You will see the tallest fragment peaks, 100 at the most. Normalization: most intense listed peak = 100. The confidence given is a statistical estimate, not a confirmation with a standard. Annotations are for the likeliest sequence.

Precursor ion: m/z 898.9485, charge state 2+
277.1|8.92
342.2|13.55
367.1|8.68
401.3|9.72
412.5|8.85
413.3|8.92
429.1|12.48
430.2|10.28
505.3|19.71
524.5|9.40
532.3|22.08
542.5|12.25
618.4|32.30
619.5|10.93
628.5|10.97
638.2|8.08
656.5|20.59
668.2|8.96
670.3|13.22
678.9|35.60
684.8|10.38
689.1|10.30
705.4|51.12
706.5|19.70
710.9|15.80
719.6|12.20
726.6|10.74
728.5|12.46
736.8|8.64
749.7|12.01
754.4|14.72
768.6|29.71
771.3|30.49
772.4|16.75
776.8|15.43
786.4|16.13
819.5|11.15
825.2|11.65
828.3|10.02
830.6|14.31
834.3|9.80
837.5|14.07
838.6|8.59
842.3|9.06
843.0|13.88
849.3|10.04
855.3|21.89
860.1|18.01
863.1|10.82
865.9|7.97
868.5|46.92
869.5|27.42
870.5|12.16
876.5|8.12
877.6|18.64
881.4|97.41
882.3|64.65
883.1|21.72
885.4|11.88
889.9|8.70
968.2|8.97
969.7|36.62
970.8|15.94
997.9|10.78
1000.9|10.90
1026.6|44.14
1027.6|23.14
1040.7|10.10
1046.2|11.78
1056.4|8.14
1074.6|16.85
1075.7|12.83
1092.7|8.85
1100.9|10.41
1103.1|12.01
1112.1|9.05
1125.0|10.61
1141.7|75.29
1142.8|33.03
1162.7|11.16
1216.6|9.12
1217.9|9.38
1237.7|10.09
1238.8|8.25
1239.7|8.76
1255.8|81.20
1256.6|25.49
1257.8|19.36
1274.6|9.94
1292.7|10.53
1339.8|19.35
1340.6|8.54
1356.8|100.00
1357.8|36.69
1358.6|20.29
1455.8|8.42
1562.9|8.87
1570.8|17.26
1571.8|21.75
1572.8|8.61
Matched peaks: 505.3 is y5, 618.4 is y6 +L, 705.4 is y7 +S, 868.5 is y8 +Y, 969.7 is y9 +T, 1026.6 is y10 +G, 1141.7 is y11 +N(deam), 1255.8 is y12 +N, 1356.8 is y13 +T, 678.9 is y13(2+), 1455.8 is y14 +V, 728.5 is y14(2+), 1570.8 is y15 +D, 342.2 is b3 +IID, 542.5 is b5 +VT, 656.5 is b6 +N, 771.3 is b7 +N(deam), 1092.7 is b10 +GTY, 1292.7 is b12 +SL, 1237.7 is y12-18, 524.5 is b5-18, 754.4 is b7-17, 1074.6 is b10-18, 1562.9 is b15-17, 413.3 is a4, 628.5 is a6 or y12(2+), 889.9 is precursor-18(2+), 619.5 is y6 iso1, 706.5 is y7 iso1, 772.4 is b7 iso1, 869.5 is y8 iso1, 970.8 is y9 iso1, 1027.6 is y10 iso1, 1075.7 is b10-18 iso1, 1142.8 is y11 iso1, 1238.8 is y12-18 iso1, 1256.6 is y12 iso1, 1357.8 is y13 iso1
Sequence: IIDVTNN(deam)GTYSLTDAAK (firm)
Formula: C77H125N19O30; Monoisotopic mass: 1795.8840 Da; Mass error: -0.8 ppm; Matched intensity: 52%; Bonds covered: 11 of 16; Taxon: Butyrivibrio fibrisolvens

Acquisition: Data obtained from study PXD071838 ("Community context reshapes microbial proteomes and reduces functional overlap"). Digestion: trypsin. The fragmentation method was CID. The fragment scans are low resolution (about ±0.5 m/z).